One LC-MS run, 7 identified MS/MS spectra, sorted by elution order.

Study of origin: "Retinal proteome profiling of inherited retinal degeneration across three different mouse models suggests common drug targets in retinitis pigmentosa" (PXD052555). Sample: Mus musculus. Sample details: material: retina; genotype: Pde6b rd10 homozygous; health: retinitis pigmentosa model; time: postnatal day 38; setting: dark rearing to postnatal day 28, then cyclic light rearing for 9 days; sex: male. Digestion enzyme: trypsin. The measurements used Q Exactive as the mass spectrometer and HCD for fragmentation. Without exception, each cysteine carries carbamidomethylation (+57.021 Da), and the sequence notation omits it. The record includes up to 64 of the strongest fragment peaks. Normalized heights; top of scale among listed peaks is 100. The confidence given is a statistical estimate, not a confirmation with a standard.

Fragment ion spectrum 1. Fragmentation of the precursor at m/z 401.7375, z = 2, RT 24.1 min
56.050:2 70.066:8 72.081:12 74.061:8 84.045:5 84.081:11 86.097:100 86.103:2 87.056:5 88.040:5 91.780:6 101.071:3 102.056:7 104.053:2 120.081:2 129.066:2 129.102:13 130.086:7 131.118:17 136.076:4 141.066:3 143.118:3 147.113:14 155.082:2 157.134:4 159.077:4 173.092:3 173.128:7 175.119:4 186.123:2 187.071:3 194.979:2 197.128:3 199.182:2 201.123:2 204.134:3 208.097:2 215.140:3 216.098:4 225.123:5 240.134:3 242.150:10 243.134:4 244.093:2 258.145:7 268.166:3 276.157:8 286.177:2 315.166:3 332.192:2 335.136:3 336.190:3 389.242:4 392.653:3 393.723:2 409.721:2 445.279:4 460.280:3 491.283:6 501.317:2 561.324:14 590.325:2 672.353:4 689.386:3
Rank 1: LQTAIEK 0.98
Peak assignments:
m/z 147.11: y1
m/z 276.16: y2
m/z 389.24: y3
m/z 460.28: y4
m/z 561.32: y5
m/z 689.39: y6
m/z 242.15: b2
m/z 129.10: y1-H2O
m/z 130.09: y1-NH3
m/z 258.15: y2-H2O
m/z 672.35: y6-NH3
m/z 336.19: y6-H2O²⁺
m/z 225.12: b2-NH3
m/z 155.08: internal TA-H2O
m/z 173.09: internal TA
m/z 215.14: internal IE-CO
m/z 243.13: internal IE
m/z 268.17: internal TAI-H2O
m/z 286.18: internal TAI
m/z 74.06: imm(T)
m/z 84.05: imm(E-H2O)
m/z 84.08: imm(K-NH3)
m/z 86.10: imm(L/I)
m/z 101.07: imm(Q)
m/z 102.06: imm(E)

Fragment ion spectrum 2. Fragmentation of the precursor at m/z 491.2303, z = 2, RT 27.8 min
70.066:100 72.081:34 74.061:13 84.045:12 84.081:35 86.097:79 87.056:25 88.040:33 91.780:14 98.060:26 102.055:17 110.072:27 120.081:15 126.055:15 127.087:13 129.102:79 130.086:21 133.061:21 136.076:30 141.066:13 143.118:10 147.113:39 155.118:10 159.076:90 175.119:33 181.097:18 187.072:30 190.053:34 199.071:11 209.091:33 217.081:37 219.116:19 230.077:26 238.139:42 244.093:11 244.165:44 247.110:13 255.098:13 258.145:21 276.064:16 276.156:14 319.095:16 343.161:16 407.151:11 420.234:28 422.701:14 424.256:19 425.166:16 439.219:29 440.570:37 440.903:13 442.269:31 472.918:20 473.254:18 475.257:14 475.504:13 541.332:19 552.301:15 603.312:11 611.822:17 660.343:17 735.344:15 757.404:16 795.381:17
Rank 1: DANEIYEK 0.99
Peak assignments:
m/z 147.11: y1
m/z 276.16: y2
m/z 439.22: y3
m/z 552.30: y4
m/z 795.38: y6
m/z 187.07: b2
m/z 129.10: y1-H2O
m/z 130.09: y1-NH3
m/z 258.15: y2-H2O
m/z 88.04: a1
m/z 159.08: a2
m/z 84.05: imm(E-H2O)
m/z 84.08: imm(K-NH3)
m/z 86.10: imm(L/I)
m/z 87.06: imm(N)
m/z 102.06: imm(E)
m/z 136.08: imm(Y)

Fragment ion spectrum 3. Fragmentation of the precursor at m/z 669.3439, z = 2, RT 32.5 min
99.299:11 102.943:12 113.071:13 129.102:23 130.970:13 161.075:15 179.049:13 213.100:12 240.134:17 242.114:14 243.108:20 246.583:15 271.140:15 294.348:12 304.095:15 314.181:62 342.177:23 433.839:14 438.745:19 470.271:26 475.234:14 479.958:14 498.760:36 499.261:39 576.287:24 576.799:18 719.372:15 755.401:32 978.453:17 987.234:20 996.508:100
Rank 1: GGVGAPGSPSTPPTR 0.90
Peak assignments:
m/z 470.27: y4
m/z 755.40: y7
m/z 996.51: y10
m/z 498.76: y10²⁺
m/z 271.14: b4
m/z 342.18: b5
m/z 314.18: a5
m/z 242.11: internal PGS
m/z 499.26: y10²⁺ M+1

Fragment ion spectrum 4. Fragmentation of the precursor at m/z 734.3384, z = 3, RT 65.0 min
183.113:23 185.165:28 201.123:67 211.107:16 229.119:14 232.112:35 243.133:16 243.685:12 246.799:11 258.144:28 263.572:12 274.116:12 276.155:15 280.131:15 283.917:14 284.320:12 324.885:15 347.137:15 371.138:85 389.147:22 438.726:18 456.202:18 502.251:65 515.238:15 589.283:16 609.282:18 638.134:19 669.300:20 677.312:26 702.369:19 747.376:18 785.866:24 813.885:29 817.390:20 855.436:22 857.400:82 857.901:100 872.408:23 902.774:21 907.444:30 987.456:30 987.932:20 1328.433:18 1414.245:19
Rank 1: EVCVSGGDHTQLTDLSPEEK 0.90
Peak assignments:
m/z 276.16: y2
m/z 502.25: y4
m/z 589.28: y5
m/z 702.37: y6
m/z 817.39: y7
m/z 813.89: y15²⁺
m/z 857.40: y16²⁺
m/z 229.12: b2
m/z 389.15: b3
m/z 258.14: y2-H2O
m/z 211.11: b2-H2O
m/z 371.14: b3-H2O
m/z 201.12: a2
m/z 347.14: internal CVS
m/z 857.90: y16²⁺ M+1

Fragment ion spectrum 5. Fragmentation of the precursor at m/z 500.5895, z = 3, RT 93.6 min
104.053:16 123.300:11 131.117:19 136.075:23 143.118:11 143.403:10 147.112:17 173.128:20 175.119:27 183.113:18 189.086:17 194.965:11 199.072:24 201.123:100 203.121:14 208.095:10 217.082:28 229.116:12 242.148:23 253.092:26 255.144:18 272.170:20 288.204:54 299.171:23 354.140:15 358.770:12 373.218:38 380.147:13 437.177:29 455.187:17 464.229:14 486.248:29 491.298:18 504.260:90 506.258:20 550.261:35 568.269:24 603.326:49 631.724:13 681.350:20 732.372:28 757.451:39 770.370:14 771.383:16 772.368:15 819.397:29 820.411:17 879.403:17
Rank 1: DHTTLLSEVMTPR 0.99
Peak assignments:
m/z 175.12: y1
m/z 272.17: y2
m/z 373.22: y3
m/z 504.26: y4
m/z 603.33: y5
m/z 732.37: y6
m/z 819.40: y7
m/z 253.09: b2
m/z 354.14: b3
m/z 455.19: b4
m/z 568.27: b5
m/z 681.35: b6
m/z 255.14: y2-NH3
m/z 486.25: y4-H2O
m/z 437.18: b4-H2O
m/z 550.26: b5-H2O
m/z 173.13: internal LS-CO
m/z 183.11: internal LS-H2O
m/z 189.09: internal SE-CO
m/z 199.07: internal SE-H2O
m/z 201.12: internal LS
m/z 217.08: internal SE
m/z 229.12: internal EV
m/z 104.05: imm(M)

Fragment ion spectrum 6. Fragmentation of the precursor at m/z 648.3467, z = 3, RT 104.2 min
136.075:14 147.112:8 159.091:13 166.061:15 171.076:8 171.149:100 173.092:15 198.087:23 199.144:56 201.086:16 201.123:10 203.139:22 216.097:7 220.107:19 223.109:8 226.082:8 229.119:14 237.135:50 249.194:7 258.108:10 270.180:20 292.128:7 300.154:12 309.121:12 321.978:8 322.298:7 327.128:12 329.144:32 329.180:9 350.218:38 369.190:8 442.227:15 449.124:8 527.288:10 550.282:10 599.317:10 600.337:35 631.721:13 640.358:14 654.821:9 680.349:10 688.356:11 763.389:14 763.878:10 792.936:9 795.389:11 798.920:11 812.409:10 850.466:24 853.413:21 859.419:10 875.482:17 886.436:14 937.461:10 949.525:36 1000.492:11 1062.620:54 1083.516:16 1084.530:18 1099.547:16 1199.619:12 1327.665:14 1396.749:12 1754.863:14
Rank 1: VVAEQLFGPRAEVENTAL 0.90
Peak assignments:
m/z 203.14: y2
m/z 1099.55: y10
m/z 550.28: y10²⁺
m/z 199.14: b2
m/z 270.18: b3
m/z 527.29: b5
m/z 640.36: b6
m/z 1396.75: b13
m/z 763.39: b14²⁺
m/z 171.15: a2
m/z 300.15: internal VAE
m/z 329.14: internal AEQ
m/z 442.23: internal AEQL

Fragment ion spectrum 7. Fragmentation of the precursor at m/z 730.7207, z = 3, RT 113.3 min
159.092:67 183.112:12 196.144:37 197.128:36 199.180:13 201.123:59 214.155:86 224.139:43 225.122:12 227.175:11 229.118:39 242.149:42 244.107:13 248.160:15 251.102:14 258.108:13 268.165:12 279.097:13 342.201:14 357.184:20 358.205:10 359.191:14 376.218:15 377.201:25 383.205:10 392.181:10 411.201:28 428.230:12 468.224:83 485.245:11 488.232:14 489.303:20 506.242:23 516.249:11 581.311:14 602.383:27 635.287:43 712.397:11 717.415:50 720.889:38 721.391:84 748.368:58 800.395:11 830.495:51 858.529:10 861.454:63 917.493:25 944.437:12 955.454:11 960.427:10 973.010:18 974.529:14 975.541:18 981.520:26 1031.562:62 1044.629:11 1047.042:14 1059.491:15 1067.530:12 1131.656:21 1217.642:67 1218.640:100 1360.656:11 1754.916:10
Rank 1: VEQSAERCVSTLLDLIQTK 0.99
Peak assignments:
m/z 248.16: y2
m/z 376.22: y3
m/z 489.30: y4
m/z 602.38: y5
m/z 717.42: y6
m/z 830.50: y7
m/z 1044.63: y9
m/z 1131.66: y10
m/z 917.49: y16²⁺
m/z 981.52: y17²⁺
m/z 229.12: b2
m/z 800.40: b7
m/z 960.43: b8
m/z 1059.49: b9
m/z 1360.66: b12
m/z 358.21: y3-H2O
m/z 359.19: y3-NH3
m/z 973.01: y17-NH3²⁺
m/z 392.18: b7-NH3²⁺
m/z 201.12: a2
m/z 342.20: internal LLD
Looks chimeric with: QLWGLLIEETEK [z=2] - b2 242.15, y3 377.20, b3 428.23, y4 506.24, y5 635.29, y6 748.37, y7 861.45, y9 1031.56, y10 1217.64